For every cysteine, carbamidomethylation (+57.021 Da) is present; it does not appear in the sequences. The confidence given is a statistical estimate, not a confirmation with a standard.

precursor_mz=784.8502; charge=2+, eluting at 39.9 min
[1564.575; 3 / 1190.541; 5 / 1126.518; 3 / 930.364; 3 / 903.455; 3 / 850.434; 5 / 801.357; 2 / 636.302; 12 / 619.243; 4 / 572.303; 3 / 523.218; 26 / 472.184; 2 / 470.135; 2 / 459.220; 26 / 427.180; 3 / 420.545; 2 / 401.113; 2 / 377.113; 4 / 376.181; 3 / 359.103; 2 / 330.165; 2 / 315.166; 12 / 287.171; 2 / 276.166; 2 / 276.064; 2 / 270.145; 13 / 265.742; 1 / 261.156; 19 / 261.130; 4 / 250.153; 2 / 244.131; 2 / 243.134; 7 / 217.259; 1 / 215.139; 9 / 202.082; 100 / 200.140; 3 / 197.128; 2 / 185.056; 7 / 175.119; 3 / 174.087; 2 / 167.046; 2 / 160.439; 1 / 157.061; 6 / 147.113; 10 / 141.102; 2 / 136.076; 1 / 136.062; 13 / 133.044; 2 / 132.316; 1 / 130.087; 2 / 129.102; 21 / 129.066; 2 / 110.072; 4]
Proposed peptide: SNIECDTLIM(+15.99)DNK
Probability: 0.99
Modified residues: oxidation on M10 | Formula: C62H105N17O26S2 | Monoisotopic mass: 1567.6858 Da | Error: +0.0 ppm | Bonds covered: 8 of 12 | Measured neutral mass: 1567.686 Da | Order not fixed by the main ion series: S1-N2, E4-D6, T7-L8
Peaks accounted for: 147.113 is y1 | 261.156 is y2 | 376.181 is y3 | 523.218 is y4 | 636.302 is y5 | 850.434 is y7 | 202.082 is b2 | 315.166 is b3 | 129.102 is y1-H2O | 130.087 is y1-NH3 | 244.131 is y2-NH3 | 459.220 is y4-CH4SO | 572.303 is y5-CH4SO | 1190.541 is y10-CH4SO | 185.056 is b2-NH3 | 427.180 is b4-NH3 | 174.087 is a2 | 287.171 is a3 | 197.128 is TL-H2O internal | 215.139 is TL internal | 243.134 is IE internal | 276.064 is CD internal | 330.165 is DTL internal | 359.103 is CDT-H2O internal | 377.113 is CDT internal | 133.044 is imm. C(cam)

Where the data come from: Sample conditions: organism: Bacillus sp. The peptides come from proteins digested with trypsin.